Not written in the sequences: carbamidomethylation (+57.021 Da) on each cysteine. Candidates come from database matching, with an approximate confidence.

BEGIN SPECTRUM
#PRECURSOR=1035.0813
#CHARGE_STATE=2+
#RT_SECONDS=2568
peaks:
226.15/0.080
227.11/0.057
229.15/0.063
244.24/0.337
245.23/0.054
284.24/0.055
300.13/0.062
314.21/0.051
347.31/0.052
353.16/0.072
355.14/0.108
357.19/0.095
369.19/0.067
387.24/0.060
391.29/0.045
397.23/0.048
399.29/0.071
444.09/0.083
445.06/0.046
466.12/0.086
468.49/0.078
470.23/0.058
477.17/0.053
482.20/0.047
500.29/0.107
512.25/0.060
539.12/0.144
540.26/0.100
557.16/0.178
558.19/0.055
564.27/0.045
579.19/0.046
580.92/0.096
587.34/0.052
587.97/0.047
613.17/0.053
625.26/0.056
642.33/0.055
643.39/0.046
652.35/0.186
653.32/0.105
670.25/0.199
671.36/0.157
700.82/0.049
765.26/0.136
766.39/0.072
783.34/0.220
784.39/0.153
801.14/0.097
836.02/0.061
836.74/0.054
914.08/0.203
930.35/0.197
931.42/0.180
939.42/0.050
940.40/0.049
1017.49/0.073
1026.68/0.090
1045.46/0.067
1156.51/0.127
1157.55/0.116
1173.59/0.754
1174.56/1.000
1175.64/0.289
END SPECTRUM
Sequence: GIIDASLLIPHRPNQAEPK (99%)
Modified residues: none
Chemical formula: C92H153N27O27
Precursor error: +2.5 ppm
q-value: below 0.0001
From protein: Putative dipeptidase YtjP (ytjP, O34944)
Position in protein: 185-203
Taxon: Bacillus subtilis
Observed mass: 2068.148 Da
Residues the ladder does not order: G1-I3, P10-H11, R12-Q15, A16-E17, P18-K19
Peak labels:
m/z 244.24: y2 +PK
m/z 444.09: y4 +AE
m/z 939.42: y8
m/z 1173.59: y10 +PH
m/z 587.34: y10++
m/z 836.02: y15++
m/z 284.24: b3 +GII
m/z 399.29: b4 +D
m/z 470.23: b5 +A
m/z 557.16: b6 +S
m/z 670.25: b7 +L
m/z 226.15: y2-H2O
m/z 355.14: y3-H2O
m/z 1156.51: y10-NH3
m/z 539.12: b6-H2O
m/z 652.35: b7-H2O
m/z 642.33: a7
m/z 765.26: b8-H2O or y7-H2O
m/z 783.34: y7 or b8
m/z 558.19: b6 isotope
m/z 653.32: b7-H2O isotope
m/z 1157.55: y10-NH3 isotope

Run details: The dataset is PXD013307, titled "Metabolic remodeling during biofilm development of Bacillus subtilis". Biological source: Bacillus subtilis subsp. subtilis NCIB 3610 = ATCC 6051 = DSM 10. Sample conditions: strain: NCIB 3610; material: pellicle biofilm cells; time: 28 h. enzyme=trypsin. The technique used to fragment the peptides was HCD. MS2 resolution: low (0.5 m/z tolerance).